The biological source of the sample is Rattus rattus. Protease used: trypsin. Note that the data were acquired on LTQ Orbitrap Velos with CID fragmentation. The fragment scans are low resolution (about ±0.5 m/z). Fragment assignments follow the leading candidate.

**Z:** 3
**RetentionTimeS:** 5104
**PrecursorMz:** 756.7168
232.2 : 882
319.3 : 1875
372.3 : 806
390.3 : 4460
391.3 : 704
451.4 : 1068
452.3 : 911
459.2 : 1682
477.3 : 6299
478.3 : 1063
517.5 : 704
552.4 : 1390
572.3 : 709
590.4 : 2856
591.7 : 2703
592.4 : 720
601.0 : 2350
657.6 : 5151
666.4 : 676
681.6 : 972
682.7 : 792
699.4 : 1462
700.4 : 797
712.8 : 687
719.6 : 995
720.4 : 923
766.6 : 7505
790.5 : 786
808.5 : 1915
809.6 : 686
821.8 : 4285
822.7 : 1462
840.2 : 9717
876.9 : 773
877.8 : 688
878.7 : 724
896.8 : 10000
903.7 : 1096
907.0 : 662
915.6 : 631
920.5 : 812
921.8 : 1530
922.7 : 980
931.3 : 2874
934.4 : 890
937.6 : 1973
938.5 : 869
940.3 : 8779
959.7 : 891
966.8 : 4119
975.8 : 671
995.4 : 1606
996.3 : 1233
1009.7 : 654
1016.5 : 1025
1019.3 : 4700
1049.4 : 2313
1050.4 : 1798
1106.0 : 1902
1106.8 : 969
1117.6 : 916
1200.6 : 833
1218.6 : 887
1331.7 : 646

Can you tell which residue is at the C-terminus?
Arginine [R].

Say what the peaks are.
y2 +GR (232.2) | y3 +S (319.3) | y4 +A (390.3) | y5 +S (477.3) | y6 +I (590.4) | y8 +AF (808.5) | y9 +E (937.6) | b6 (915.6) | b7 +T (1016.5) | b8 +T (1117.6) | b9 +T (1218.6) | b10 +L (1331.7) | b10++ (666.4) | b12++ +EA (766.6) | b13++ +F (840.2) | b14++ +I (896.8) | b15++ +S (940.3) | b16++ +A (975.8) | b17++ +S (1019.3) | y4-H2O (372.3) | y5-H2O (459.2) | y6-H2O (572.3) | y8-H2O (790.5) | y9-NH3 (920.5) | b9-H2O++ (601.0) | b10-H2O++ (657.6) | b16-H2O++ (966.8) | a3 (552.4) | y4 isotope (391.3) | y5 isotope (478.3) | y8 isotope (809.6) | y9 isotope (938.5)

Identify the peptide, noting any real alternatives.
- [+304.2054]-FAGGDYTTTLEAFISASGR: 0.99

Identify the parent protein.
Bifunctional glutamate/proline--tRNA ligase (Eprs1, A0A8I6GJ92, Rattus norvegicus), residues 1223 to 1241.

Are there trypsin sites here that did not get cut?
No, none.

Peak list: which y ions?
y2, y3, y4, y5, y6, y8 and y9.

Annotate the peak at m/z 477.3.
Identity of m/z 477.3: y5 - the last 5 residues (SASGR), charge 1+.